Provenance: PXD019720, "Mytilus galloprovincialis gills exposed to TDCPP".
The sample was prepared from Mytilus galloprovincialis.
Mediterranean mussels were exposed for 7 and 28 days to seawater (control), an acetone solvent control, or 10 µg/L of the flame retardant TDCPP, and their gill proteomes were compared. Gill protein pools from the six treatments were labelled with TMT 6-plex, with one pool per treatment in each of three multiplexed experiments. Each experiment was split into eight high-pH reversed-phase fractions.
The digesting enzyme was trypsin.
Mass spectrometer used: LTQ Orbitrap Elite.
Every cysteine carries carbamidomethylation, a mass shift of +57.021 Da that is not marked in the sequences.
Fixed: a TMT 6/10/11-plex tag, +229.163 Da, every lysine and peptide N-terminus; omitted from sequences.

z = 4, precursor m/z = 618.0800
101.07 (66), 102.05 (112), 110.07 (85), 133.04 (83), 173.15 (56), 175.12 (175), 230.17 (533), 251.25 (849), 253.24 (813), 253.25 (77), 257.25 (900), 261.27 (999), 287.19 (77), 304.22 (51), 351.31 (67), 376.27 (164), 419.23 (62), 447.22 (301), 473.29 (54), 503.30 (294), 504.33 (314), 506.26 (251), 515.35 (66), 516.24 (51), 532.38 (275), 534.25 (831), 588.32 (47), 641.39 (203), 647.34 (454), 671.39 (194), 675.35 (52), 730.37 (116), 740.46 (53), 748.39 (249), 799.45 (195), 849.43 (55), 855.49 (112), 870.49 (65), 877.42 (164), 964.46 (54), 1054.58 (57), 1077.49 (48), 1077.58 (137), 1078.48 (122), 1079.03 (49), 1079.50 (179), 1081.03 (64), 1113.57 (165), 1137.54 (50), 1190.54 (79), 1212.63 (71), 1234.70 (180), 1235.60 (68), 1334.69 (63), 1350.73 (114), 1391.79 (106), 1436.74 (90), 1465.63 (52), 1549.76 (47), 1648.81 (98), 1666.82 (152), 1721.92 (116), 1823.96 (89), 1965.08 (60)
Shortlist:
  GCSITESNSGQDKDKR, probability 99%
Modifications: only the fixed ones
Molecular formula: C92[13C]12H176N27[15N]3O36S
Monoisotopic mass: 2468.2898 Da
Error: +0.4 ppm
Share of listed intensity explained: 36%
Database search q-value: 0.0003
Peak labels: Imm-Q 101.07; Imm-E 102.05; Imm-C(cam) 133.04; y1 175.12; cleaved tag 230.17; b1 287.19; a2 419.23; b2 447.22; a3 506.26; y2-NH3 515.35; b3-H2O 516.24; y2 532.38; b3 534.25; int(DKD) 588.32; b4 647.34; b5-H2O 730.37; b5 748.39; a6 849.43; b6 877.42; b7 964.46; y8 1391.79; b12 1465.63; y11 1721.92
Likely also present: TATPAQAQDVHQK [z=3] - y1 376.27; b3 503.30; y2 504.33; y3 641.39; b5 671.39; y4 740.46; b6 799.45; y5 855.49; b7 870.49; y7 1054.58; b9 1113.57; y10 1350.73